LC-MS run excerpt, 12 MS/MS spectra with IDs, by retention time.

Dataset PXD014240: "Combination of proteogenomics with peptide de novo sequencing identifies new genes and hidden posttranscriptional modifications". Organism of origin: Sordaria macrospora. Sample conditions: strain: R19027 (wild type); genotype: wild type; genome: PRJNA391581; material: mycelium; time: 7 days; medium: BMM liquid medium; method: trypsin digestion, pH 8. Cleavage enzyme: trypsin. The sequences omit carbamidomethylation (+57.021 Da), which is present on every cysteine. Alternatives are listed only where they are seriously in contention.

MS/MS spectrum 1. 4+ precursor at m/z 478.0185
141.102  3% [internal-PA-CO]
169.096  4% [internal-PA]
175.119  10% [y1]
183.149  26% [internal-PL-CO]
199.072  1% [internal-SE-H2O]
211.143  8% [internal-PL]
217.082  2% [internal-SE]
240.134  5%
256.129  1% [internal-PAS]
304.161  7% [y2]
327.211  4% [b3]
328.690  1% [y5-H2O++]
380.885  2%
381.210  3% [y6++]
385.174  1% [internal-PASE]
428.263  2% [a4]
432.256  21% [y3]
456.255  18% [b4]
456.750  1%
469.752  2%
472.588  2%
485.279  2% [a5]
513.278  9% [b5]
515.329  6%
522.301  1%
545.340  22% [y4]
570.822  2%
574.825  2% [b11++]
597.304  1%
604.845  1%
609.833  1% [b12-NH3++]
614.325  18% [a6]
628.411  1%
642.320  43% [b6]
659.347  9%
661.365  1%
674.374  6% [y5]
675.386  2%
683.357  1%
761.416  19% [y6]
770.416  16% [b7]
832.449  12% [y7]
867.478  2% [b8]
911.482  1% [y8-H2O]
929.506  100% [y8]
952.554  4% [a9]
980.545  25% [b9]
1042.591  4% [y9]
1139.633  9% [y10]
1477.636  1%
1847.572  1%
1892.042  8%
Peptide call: RVAEGEKPLPASELKER, probability 0.99
Precursor mass error: +1.1 ppm
Species: Sordaria macrospora

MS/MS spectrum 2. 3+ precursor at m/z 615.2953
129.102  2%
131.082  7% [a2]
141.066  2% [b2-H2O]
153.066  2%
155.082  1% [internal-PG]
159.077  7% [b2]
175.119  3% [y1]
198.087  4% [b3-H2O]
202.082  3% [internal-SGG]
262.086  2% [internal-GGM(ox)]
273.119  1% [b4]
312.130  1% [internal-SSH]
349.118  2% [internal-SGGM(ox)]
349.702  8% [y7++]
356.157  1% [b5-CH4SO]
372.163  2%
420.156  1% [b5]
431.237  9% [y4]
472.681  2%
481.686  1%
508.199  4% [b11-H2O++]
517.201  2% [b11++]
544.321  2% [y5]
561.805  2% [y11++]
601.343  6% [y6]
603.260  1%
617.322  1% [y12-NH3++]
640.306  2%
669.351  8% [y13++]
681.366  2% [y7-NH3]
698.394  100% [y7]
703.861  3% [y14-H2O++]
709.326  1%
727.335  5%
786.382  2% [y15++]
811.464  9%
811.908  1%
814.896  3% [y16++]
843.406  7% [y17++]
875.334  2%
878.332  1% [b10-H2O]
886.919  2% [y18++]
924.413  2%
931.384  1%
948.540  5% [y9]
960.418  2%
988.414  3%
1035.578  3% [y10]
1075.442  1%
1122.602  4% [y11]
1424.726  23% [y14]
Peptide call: ASGGM(ox)SSQSSHLPGIGAQR, probability 0.99
Precursor mass error: -0.1 ppm
Species: Sordaria macrospora

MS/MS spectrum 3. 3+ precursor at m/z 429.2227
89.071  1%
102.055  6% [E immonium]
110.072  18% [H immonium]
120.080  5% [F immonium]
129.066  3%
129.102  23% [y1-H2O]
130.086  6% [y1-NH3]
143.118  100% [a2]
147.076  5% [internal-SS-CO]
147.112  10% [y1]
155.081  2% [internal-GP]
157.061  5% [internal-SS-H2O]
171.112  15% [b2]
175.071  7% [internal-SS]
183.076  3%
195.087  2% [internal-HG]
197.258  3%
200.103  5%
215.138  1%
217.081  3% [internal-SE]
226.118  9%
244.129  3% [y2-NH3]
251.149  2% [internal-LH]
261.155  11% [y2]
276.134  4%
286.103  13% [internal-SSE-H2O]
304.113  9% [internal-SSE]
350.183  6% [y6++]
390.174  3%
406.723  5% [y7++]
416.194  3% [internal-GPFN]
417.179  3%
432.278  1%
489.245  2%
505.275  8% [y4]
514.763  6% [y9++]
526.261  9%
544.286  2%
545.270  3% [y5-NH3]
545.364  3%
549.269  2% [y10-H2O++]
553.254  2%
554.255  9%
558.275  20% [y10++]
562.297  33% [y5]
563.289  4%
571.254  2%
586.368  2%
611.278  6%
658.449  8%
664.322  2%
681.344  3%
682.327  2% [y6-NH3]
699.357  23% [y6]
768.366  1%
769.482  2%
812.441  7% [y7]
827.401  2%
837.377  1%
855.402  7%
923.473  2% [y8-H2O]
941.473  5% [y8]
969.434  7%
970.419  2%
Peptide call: GLSSELHGPFNK, probability 0.99
Precursor mass error: +0.0 ppm
Species: Sordaria macrospora

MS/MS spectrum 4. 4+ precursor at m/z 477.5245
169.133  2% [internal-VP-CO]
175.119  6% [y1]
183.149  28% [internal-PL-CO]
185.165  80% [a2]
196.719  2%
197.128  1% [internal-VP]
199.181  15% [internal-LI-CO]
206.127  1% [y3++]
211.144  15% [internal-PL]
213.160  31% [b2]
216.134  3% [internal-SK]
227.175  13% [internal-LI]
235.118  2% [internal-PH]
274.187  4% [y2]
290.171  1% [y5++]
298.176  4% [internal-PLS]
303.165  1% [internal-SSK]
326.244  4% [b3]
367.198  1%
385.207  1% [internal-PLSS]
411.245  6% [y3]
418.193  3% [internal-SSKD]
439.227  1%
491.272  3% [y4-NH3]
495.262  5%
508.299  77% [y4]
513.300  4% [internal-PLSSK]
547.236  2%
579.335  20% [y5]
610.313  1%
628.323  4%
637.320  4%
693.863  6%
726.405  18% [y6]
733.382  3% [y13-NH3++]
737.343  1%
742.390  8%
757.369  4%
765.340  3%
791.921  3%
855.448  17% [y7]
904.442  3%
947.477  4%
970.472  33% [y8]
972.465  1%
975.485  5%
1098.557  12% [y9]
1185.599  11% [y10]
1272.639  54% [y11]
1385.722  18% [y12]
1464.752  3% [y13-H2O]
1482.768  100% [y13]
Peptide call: VLIVPLSSKDEFAPHVR, probability 0.99
Precursor mass error: +0.7 ppm
Species: Sordaria macrospora

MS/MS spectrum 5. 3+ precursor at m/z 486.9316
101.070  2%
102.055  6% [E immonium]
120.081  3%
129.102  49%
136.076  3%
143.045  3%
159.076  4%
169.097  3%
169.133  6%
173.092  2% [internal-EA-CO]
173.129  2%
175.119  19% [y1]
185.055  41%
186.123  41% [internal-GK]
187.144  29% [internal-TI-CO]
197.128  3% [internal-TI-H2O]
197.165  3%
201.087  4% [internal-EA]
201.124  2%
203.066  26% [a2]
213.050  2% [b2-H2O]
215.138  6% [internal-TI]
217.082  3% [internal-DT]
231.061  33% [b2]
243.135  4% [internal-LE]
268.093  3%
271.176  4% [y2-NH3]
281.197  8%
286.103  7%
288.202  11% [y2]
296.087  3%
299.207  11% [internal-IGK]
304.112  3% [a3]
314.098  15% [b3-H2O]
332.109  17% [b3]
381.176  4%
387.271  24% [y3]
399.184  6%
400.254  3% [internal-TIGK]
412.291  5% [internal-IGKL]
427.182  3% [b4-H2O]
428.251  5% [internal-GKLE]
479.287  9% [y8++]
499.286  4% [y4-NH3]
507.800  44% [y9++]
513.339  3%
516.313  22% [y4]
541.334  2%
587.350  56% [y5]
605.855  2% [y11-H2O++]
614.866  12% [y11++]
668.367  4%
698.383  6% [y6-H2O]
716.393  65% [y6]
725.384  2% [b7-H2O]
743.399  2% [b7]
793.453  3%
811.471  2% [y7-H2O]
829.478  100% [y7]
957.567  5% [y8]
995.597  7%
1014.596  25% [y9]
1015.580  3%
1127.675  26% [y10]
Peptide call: DDTIGKLEAEVLR, probability 0.99
Precursor mass error: +0.3 ppm
Species: Sordaria macrospora

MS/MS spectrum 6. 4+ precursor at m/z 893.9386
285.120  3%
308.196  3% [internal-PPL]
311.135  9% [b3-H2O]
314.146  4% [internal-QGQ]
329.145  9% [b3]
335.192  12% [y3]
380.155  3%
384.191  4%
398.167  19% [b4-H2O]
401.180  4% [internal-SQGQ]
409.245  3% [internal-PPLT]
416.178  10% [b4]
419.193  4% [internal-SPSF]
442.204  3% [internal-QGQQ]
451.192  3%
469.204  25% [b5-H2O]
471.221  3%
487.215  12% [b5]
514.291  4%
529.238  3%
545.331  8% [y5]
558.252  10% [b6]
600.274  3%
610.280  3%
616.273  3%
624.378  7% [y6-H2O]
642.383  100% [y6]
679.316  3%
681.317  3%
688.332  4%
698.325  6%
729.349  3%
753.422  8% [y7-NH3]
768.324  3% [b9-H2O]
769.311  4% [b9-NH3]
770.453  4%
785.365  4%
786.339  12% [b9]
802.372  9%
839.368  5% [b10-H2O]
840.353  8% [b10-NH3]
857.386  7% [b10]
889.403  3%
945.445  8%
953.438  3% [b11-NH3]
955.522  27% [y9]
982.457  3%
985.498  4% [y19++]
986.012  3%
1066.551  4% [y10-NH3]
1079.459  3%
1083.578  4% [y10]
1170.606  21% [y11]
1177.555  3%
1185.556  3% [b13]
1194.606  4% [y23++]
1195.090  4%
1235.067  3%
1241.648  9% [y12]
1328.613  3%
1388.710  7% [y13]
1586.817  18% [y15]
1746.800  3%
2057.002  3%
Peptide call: (ac)-ATNSAAGNGAIQSPSFSPTANPTFASQGQQPPLTSK, probability 0.99
Precursor mass error: +2.1 ppm
Species: Sordaria macrospora

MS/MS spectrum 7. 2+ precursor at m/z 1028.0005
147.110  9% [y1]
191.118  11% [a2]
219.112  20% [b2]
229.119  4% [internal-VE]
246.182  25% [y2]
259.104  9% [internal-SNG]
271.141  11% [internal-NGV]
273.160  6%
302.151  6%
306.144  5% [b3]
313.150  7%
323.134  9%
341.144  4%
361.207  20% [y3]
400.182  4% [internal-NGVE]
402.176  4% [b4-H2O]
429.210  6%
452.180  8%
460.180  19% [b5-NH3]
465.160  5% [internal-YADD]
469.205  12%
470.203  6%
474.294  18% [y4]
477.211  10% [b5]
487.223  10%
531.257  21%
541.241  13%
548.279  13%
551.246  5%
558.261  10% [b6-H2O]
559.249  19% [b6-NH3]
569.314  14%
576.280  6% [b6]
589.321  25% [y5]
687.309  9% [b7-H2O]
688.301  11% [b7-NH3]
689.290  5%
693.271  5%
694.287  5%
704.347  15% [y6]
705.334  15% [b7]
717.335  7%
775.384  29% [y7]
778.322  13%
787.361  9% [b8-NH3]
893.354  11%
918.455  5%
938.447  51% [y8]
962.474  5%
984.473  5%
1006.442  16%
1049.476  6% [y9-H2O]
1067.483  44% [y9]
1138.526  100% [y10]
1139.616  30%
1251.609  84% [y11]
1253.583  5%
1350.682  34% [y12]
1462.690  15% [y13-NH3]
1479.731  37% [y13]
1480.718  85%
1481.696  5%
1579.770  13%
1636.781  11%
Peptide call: FASNGVEVLAEYADDIDVK, probability 0.99
Precursor mass error: +1.0 ppm
Species: Sordaria macrospora

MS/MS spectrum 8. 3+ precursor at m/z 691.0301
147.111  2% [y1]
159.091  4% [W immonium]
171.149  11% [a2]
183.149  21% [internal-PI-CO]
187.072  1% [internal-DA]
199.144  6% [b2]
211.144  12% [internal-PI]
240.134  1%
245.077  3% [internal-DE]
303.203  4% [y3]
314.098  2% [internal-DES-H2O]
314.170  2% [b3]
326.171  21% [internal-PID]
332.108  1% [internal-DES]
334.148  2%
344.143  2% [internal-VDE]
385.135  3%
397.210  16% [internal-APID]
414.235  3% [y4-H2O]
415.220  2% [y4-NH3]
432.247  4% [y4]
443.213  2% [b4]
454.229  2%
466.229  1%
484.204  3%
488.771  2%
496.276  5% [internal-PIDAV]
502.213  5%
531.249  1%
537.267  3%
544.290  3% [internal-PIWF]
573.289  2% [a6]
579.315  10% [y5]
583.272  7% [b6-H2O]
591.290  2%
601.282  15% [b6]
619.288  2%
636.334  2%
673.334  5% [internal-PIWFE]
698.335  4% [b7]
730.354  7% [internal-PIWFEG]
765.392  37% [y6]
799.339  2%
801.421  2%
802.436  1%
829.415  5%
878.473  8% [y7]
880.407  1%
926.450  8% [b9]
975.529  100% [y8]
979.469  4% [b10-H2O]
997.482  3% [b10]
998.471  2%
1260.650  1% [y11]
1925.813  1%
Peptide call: VVDESAPIDAVPIWFEGVK, probability 0.99
Precursor mass error: +0.5 ppm
Species: Sordaria macrospora

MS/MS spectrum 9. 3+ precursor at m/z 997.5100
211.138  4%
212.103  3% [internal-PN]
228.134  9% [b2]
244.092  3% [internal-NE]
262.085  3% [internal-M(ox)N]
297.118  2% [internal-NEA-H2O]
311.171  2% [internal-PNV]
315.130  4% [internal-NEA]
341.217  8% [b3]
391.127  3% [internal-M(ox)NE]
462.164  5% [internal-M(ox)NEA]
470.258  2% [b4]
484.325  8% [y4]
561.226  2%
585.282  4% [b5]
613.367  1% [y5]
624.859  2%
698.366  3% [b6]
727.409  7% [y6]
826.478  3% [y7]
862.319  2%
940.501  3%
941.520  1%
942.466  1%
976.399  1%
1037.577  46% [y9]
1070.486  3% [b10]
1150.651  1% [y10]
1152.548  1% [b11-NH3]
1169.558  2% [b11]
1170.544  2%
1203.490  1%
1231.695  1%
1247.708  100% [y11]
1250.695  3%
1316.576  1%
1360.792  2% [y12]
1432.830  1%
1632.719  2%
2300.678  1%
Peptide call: NLIEDLGDEAVM(ox)NEAIPLPNVNEPVLR, probability 0.99
Precursor mass error: +0.5 ppm
Species: Sordaria macrospora

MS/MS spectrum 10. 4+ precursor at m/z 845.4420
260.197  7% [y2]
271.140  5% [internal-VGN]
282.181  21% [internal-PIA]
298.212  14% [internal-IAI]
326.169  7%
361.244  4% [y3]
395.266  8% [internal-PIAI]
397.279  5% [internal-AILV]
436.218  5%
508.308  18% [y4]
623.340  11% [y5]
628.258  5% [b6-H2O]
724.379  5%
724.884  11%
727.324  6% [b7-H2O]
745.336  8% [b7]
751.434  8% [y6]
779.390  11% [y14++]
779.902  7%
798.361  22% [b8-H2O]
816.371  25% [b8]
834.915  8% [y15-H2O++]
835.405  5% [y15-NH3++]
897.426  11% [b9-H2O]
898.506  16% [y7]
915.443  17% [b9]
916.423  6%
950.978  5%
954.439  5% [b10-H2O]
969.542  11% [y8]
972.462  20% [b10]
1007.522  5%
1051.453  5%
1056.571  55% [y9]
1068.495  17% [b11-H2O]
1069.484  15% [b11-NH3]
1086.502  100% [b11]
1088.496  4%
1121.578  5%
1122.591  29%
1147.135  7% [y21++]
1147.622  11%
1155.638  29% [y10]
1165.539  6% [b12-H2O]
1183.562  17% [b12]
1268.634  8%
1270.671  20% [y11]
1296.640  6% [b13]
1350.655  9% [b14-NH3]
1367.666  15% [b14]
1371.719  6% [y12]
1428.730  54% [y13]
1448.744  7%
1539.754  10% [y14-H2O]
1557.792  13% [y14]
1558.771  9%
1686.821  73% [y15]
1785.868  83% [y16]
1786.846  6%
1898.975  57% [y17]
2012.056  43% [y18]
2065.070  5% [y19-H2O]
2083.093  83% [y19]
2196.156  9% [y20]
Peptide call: ESGEKDVAVGNPIAILVEEGTDVSAFKDFTLK, probability 0.99
Precursor mass error: +4.3 ppm
Species: Sordaria macrospora

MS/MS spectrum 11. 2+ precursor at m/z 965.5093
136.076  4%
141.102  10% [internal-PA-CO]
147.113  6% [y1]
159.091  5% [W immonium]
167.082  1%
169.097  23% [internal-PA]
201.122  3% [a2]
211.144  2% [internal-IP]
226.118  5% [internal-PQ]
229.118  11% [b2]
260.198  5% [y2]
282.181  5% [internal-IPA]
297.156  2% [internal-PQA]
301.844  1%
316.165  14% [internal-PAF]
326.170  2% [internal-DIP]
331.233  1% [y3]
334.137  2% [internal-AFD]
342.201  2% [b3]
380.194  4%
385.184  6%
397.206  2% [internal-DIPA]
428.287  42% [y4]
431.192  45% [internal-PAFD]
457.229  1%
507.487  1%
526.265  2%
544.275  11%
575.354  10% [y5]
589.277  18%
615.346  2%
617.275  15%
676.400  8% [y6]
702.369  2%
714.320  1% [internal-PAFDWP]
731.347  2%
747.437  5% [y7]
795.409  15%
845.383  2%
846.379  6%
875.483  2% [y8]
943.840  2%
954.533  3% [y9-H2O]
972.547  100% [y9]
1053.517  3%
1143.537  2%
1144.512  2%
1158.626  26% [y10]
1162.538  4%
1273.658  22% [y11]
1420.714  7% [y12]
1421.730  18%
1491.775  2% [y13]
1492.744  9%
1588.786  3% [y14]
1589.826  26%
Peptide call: LDIPAFDWPQATFPALK, probability 0.99
Precursor mass error: +0.2 ppm
Species: Sordaria macrospora

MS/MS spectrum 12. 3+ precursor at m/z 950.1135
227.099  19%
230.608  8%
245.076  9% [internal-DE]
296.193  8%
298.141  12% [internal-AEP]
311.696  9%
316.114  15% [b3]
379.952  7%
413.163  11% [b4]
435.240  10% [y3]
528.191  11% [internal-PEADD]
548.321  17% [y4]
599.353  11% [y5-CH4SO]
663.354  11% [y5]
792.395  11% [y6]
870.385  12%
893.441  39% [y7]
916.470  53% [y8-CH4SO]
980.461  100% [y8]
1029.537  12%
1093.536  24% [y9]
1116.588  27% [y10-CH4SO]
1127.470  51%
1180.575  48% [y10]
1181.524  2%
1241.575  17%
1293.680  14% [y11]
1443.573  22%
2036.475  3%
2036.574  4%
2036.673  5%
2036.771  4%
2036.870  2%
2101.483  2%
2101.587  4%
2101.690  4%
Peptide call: DAEPEADDILDEEILSLSTEDILM(ox)R, probability 0.90
Precursor mass error: -1.1 ppm
Species: Sordaria macrospora